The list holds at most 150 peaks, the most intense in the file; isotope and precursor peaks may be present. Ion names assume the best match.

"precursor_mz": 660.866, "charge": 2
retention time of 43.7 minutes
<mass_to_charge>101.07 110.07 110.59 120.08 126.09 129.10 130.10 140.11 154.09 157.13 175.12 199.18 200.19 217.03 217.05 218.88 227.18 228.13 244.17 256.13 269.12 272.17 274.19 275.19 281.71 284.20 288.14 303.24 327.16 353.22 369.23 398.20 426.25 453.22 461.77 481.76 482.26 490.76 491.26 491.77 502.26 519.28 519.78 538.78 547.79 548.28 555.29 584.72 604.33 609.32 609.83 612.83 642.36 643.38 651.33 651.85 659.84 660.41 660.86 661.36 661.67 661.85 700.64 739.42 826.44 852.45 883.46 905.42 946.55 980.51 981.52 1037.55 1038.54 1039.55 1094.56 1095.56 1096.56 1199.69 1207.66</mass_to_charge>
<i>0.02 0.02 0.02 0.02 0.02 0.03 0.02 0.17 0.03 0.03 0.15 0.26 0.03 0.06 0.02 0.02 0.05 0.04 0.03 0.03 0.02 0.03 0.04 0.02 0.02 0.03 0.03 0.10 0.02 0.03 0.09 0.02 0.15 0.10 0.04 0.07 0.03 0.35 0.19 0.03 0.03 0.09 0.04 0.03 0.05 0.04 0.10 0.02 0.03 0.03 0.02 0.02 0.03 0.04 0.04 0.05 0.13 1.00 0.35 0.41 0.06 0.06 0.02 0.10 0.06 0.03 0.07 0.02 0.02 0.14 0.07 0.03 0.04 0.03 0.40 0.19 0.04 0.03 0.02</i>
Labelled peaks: y1 175.12, y2 272.17, y3 369.23, y4 426.25, y5 555.29, y6 739.42, y7 826.44, y8 883.46, y9 980.51, y9^2 490.76, y10 1037.55, y10^2 519.28, y11 1094.56, y11^2 547.79, y12 1207.66, y12^2 604.33, b2 227.18, b3 284.20, y9-18^2 481.76, y11-18^2 538.78, a2 199.18, internal LGG 228.13, internal GGPG 269.12, a2 13C 200.19, y9-18^2 13C 482.26, y9^2 13C 491.26, y9^2 13C2 491.77, y10^2 13C 519.78, y9 13C 981.52, y11 13C 1095.56, y11 13C2 1096.56
Possible identities:
- LLGGPGSK[+56.0262]EGPPR (prob. 90%)
PTMs: propionylation on K8 | Elemental formula: C58H97N17O18 | Calculated mass: 1319.7197 Da | Intensity explained: 46% | Bonds covered: 12 of 12 | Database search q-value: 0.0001 | Measured neutral mass: 1319.717 Da | Stretches of unproven order: none

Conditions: Sample source (organism): Homo sapiens. Proteolytic enzyme: trypsin. Fragmentation: HCD; instrument: Q Exactive HF.